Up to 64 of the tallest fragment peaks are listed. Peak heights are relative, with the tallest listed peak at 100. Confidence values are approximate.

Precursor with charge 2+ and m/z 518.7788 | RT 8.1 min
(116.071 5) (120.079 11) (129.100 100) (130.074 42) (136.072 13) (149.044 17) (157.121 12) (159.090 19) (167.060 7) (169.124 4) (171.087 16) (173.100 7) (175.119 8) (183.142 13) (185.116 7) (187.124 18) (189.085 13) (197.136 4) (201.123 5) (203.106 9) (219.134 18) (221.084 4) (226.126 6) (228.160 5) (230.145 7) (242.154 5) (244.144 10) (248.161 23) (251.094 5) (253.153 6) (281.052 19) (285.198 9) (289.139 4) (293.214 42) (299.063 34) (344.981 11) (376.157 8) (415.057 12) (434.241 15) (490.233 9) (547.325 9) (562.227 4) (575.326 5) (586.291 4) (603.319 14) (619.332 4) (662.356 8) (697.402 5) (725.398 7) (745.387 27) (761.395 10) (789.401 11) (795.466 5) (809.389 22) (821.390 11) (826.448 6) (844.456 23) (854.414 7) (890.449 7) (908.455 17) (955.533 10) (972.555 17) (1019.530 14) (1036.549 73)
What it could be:
1. KVM(+15.99)DIWTK | almost certain
Chemical formula: C47H77N11O13S | Monoisotopic mass: 1035.5423 Da | Precursor mass error: +0.7 ppm | Bonds covered: 7 of 7 | Neutral mass: 1035.543 Da | Stretches of unproven order: none
What each peak is: 248.161 y(2) | 434.241 y(3) | 547.325 y(4) | 662.356 y(5) | 809.389 y(6) | 908.455 y(7) | 490.233 b(4) | 603.319 b(5) | 789.401 b(6) | 890.449 b(7) | 745.387 y(6)-CH4SO | 844.456 y(7)-CH4SO | 586.291 b(5)-NH3 | 725.398 b(6)-CH4SO | 826.448 b(7)-CH4SO | 575.326 a(5) | 1036.549 prec | 159.090 Imm-W

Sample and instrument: Enzymatic digestion was performed using trypsin.